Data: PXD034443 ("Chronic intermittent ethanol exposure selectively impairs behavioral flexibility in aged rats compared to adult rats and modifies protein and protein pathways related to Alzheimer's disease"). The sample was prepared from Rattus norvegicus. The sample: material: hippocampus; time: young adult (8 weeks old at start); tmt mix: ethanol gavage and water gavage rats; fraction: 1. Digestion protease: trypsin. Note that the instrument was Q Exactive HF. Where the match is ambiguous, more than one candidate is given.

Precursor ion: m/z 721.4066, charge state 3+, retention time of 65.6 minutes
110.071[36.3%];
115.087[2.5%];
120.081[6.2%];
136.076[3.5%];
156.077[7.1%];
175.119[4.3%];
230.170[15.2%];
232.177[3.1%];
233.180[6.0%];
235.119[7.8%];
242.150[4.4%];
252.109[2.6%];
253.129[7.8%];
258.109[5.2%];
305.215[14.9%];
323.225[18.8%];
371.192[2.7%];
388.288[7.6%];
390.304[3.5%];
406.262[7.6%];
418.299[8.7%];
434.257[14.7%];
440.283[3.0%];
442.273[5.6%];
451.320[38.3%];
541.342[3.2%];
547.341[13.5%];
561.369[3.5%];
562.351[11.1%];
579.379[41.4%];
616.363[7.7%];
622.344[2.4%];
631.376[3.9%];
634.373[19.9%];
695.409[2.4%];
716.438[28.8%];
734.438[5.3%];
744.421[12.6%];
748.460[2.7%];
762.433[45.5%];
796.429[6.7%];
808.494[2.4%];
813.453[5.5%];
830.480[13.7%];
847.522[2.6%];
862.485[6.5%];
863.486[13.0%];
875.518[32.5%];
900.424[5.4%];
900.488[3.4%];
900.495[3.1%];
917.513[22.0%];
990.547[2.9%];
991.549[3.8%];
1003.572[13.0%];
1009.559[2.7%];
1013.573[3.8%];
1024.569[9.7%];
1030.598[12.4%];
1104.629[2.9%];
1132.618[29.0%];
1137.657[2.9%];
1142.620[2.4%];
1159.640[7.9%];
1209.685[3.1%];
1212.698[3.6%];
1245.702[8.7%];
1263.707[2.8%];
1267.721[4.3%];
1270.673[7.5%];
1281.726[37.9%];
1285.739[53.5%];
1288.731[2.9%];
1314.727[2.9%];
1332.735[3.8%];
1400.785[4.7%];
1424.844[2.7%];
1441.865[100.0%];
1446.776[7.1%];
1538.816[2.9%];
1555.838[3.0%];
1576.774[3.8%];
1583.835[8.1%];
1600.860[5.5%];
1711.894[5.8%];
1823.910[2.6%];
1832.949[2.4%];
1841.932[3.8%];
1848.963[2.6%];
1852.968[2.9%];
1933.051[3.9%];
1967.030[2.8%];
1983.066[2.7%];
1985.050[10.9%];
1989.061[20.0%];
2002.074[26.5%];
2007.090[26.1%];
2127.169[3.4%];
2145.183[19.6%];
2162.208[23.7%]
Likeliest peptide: (+304.21)-ELSQLQELSNHQK(+304.21) (very strong)
PTMs: a TMTpro tag on the N-terminus and a TMTpro tag on K13
Calculated monoisotopic mass: 2161.1988 Da
Precursor mass error: -0.4 ppm
Intensity explained: 50%
Bonds covered: 12 of 12
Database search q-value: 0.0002
Protein match: Kinesin heavy chain isoform 5C (Kif5c, P56536)
Protein's organism: Rattus norvegicus
Neutral mass: 2161.198 Da
Identified fragments: 451.320 y1 | 579.379 y2 | 716.438 y3 | 830.480 y4 | 917.513 y5 | 1030.598 y6 | 1159.640 y7 | 1400.785 y9 | 434.257 b1 | 547.341 b2 | 634.373 b3 | 762.433 b4 | 875.518 b5 | 1003.572 b6 | 1132.618 b7 | 1245.702 b8 | 1332.735 b9 | 1446.776 b10 | 1583.835 b11 | 1711.894 b12 | 561.369 y2-H2O | 562.351 y2-NH3 | 813.453 y4-NH3 | 900.488 y5-NH3 | 1013.573 y6-NH3 | 1142.620 y7-NH3 | 1270.673 y8-NH3 | 616.363 b3-H2O | 744.421 b4-H2O | 1314.727 b9-H2O | 406.262 a1 | 734.438 a4 | 847.522 a5 | 1104.629 a7 | 1555.838 a11 | 2162.208 precursor | 242.150 int QL | 252.109 int NH | 258.109 int QE | 371.192 int LQE | 110.071 imm H | 305.215 tag ion